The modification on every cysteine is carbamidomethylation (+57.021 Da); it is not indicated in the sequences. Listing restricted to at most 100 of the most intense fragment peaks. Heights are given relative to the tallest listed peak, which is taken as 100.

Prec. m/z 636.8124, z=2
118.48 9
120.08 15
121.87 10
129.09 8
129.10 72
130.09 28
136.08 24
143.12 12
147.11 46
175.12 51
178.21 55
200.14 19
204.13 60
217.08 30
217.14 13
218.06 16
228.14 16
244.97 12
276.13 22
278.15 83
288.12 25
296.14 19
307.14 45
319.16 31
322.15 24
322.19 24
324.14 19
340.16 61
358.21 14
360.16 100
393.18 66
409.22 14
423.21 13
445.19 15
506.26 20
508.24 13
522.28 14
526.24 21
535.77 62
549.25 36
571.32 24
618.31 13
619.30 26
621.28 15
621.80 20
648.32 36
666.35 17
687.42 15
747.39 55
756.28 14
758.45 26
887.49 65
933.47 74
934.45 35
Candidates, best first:
* TTHWVVTEDGK, 99%
Elemental formula: C56H85N15O19 | Monoisotopic mass: 1271.6146 Da | Error: -3.4 ppm | Bond coverage: 8 of 10 | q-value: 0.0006 | Taxon: Homo sapiens | Neutral mass: 1271.610 Da
Peak assignments:
y1 147.11
y2 204.13
y3 319.16
y5 549.25
y6 648.32
y7 747.39
y8 933.47
y9++ 535.77
b3 340.16
b4 526.24
y1-H2O 129.10
y1-NH3 130.09
b3-H2O 322.15
internal-HWV 423.21
internal-VTED 445.19
internal-HWVV 522.28

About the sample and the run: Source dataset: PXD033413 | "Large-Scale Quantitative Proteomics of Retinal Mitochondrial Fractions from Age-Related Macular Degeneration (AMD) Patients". The material is from Homo sapiens. Label-free quantitative proteomics of organelle (mitochondria)-enriched fractions of retinal pigment epithelium from human donor eyes, comparing donors without AMD (Minnesota Grading System stage 1) with donors with early AMD (stage 2). The aim is to find dysregulation of the RPE mitochondrial proteome during the transition from healthy aging to early AMD. The protein sample was treated with trypsin for digestion. Data acquired on Orbitrap Fusion Lumos.